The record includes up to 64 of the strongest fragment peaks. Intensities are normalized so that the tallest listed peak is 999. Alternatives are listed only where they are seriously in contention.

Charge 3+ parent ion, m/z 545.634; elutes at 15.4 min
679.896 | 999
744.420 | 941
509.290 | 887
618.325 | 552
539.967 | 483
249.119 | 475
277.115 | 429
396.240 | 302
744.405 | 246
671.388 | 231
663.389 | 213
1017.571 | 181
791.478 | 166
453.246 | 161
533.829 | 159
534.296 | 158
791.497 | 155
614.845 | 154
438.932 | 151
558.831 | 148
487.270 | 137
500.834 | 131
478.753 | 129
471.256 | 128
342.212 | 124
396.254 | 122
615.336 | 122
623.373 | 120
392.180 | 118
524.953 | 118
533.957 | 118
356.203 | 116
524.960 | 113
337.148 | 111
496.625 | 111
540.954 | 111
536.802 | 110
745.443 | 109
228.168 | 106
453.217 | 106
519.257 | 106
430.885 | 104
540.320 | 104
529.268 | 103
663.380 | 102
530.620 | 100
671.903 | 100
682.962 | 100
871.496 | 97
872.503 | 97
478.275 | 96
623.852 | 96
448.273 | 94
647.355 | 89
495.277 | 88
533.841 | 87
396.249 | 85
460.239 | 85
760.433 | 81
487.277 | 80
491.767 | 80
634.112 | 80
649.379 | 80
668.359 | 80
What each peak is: 663.38 [y5], 791.48 [y6], 396.24 [y6++], 1017.57 [y8], 509.29 [y8++], 558.83 [y9++], 679.90 [y11++], 744.42 [y12++], 277.12 [b2], 519.26 [b4], 618.33 [b5], 614.85 [b10++], 671.39 [b11++], 249.12 [a2], 539.97 [p-NH3+++], 342.21 [int. NKV], 471.26 [int. ENKV]
Potential peptides: {"FENKVPEKQKLFQ": "99%"}
Modified residues: none
Cleavages seen: 8 of 12
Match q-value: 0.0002
From protein: Cytochrome c oxidase subunit 7A2, mitochondrial (Cox7a2, P48771)
Residues: 24-36
Organism: Mus musculus
Order taken from the database: N3-K4, P6-E7, Q9-K10, F12-Q13

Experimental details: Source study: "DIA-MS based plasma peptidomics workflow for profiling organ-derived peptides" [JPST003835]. The sample under study is from Mus musculus. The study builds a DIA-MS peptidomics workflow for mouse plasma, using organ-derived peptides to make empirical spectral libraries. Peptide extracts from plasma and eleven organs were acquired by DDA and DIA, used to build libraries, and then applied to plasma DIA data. Experimental condition: material: pancreas; extract: endogenous peptide extract. There was no protease digestion in this experiment. These spectra were measured on timsTOF HT.